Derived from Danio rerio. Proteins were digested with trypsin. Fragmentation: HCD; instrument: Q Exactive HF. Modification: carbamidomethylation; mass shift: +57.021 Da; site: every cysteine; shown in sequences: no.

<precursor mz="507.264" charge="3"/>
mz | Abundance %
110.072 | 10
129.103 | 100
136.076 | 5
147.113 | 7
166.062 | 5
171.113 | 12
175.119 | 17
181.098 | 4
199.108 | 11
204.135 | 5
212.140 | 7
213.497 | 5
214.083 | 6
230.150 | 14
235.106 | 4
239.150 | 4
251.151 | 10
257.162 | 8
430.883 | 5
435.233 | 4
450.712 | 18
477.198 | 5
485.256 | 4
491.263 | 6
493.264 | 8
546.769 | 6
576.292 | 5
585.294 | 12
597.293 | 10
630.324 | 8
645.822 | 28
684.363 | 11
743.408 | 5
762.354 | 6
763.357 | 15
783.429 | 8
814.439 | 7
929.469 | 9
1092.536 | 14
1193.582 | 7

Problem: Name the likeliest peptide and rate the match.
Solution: {"TKPTYDALHSTTGK": 0.99}

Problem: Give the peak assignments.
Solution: 147.113 -> y1 +K; 204.135 -> y2 +G; 493.264 -> y5 +STT; 630.324 -> y6 +H; 743.408 -> y7 +L; 814.439 -> y8 +A; 929.469 -> y9 +D; 1092.536 -> y10 +Y; 546.769 -> y10(2+); 1193.582 -> y11 +T; 597.293 -> y11(2+); 645.822 -> y12(2+) +P; 430.883 -> y12(3+); 230.150 -> b2 +TK; 129.103 -> y1-H2O; 212.140 -> b2-H2O; 477.198 -> internal-PTYD; 110.072 -> Imm-H; 136.076 -> Imm-Y